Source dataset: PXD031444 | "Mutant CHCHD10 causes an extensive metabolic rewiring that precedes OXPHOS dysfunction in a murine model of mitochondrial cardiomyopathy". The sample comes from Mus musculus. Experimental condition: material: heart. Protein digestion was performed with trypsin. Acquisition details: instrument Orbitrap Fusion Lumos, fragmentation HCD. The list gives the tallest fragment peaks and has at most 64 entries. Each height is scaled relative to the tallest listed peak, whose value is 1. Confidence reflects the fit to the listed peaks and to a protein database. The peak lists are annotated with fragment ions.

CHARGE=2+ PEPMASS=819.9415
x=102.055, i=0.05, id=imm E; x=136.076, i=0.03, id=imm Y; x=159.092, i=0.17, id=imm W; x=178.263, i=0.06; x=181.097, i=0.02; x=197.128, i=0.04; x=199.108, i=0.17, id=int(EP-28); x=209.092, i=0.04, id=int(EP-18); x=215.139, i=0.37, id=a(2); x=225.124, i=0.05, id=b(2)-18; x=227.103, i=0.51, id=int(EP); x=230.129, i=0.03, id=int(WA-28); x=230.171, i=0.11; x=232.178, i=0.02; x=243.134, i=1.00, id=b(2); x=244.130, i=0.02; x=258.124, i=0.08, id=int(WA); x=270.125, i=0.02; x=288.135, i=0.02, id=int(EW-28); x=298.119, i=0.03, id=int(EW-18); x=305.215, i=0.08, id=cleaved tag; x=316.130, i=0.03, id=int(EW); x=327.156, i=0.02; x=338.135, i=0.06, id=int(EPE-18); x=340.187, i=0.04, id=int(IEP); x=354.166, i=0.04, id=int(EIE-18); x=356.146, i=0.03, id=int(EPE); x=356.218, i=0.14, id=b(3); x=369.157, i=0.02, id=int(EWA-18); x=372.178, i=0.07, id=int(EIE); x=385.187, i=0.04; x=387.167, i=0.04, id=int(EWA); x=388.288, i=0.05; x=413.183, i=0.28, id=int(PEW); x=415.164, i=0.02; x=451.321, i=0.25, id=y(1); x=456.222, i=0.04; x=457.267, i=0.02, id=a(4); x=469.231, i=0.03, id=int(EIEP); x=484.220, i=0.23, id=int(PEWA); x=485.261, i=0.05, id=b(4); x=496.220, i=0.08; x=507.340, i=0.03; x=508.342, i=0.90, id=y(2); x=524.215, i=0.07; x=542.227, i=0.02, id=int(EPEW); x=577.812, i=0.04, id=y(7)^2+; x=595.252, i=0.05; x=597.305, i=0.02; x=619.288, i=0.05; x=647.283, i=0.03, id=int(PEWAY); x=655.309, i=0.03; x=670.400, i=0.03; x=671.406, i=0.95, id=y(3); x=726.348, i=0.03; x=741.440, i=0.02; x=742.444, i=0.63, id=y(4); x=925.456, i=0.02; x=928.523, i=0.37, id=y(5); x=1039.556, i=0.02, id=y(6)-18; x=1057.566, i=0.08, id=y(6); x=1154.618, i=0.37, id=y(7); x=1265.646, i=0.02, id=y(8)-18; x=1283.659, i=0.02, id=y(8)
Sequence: LEIEPEWAYGK[+304.2071] (almost certain, 99%)
Modified residues: a TMTpro tag on K11 | Formula: C71[13C]7H116N14[15N]2O22 | Explained intensity: 89% | Backbone bonds with an ion: 9 of 10 | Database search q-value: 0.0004 | Source protein: Peptidyl-prolyl cis-trans isomerase FKBP3 (Fkbp3, Q62446) | Measured neutral mass: 1637.868 Da | Stretches of unproven order: L1-E2